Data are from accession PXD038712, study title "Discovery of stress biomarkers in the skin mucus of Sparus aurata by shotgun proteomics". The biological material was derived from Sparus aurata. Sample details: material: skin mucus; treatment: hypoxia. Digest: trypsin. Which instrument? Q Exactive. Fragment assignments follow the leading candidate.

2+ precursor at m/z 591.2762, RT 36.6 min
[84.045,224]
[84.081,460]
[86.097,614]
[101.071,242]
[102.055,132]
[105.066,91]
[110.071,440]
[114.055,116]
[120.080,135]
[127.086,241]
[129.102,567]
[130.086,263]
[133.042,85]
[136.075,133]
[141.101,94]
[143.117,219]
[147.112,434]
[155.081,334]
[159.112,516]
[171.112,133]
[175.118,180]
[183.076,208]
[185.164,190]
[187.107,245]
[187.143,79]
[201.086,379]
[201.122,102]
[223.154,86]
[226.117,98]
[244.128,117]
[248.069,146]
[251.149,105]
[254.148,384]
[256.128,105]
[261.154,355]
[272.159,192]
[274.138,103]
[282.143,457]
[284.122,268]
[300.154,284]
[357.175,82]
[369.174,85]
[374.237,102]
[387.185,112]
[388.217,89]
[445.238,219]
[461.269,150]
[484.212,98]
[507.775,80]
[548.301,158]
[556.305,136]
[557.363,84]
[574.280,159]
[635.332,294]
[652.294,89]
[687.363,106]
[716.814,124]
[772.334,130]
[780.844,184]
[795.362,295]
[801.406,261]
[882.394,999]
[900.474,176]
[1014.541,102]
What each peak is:
mz,ion
147.112,y1
261.154,y2
374.237,y3
461.269,y4
548.301,y5
635.332,y6
795.362,y7
882.394,y8
114.055,b1
201.086,b2
300.154,b3
387.185,b4
129.102,y1-H2O
130.086,y1-NH3
244.128,y2-NH3
183.076,b2-H2O
282.143,b3-H2O
369.174,b4-H2O
272.159,a3
159.112,int. SV-CO
187.107,int. SV
201.122,int. SL
248.069,int. SC(cam)
256.128,int. SVS-H2O
274.138,int. SVS
84.081,imm. K-NH3
86.097,imm. L/I
133.042,imm. C(cam)
Call: (ac)-ASVSC(cam)SSSLNK
Probability: 0.99
Other possibilities: none
Modifications: acetylation on the N-terminus and carbamidomethylation on C5; Theoretical neutral mass: 1180.5394 Da; Cleavages seen: 10 of 10; Taxon: Sparus aurata